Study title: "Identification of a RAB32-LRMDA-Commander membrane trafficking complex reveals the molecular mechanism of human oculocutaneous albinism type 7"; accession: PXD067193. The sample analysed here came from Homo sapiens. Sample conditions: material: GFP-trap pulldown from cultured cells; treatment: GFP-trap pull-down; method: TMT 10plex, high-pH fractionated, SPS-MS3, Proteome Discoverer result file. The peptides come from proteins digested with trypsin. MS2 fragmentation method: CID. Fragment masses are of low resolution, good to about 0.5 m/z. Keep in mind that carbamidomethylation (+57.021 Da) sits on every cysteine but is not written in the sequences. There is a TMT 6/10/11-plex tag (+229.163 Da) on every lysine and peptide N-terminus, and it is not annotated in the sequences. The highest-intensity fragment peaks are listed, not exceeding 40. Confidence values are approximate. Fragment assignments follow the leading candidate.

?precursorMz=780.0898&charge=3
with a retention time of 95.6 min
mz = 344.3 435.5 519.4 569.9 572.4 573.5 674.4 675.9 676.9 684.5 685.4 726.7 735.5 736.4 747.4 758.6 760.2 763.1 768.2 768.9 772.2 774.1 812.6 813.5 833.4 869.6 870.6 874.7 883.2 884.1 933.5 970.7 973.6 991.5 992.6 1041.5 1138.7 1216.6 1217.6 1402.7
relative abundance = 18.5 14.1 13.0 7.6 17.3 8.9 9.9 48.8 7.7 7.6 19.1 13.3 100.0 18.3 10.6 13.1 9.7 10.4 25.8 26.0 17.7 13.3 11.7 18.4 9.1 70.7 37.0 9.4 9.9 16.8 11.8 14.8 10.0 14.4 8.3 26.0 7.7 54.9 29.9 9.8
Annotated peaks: 685.4 = y4+ | 869.6 = y6+ | 435.5 = y6++ | 970.7 = y7+ | 674.4 = y10++ | 991.5 = b8+ | 1138.7 = b9+ | 569.9 = b9++ | 684.5 = b11++ | 735.5 = b12++ | 758.6 = y12-H2O++ | 675.9 = b11-H2O++ | 774.1 = precursor-H2O+++ | 870.6 = y6+ isotope | 992.6 = b8+ isotope
Plausible peptides:
* ANSTSDSVFTETPSPVLK - fairly high, 90%
Modified residues: only the fixed ones
Formula: C97[13C]8H170N22[15N]2O35
Precursor mass error: +0.3 ppm
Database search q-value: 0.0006
Source protein: Cdc42 effector protein 3 (CDC42EP3, Q9UKI2)
Residues whose order the peaks leave open: A1-V8, T10-E11, P13-S14, P15-K18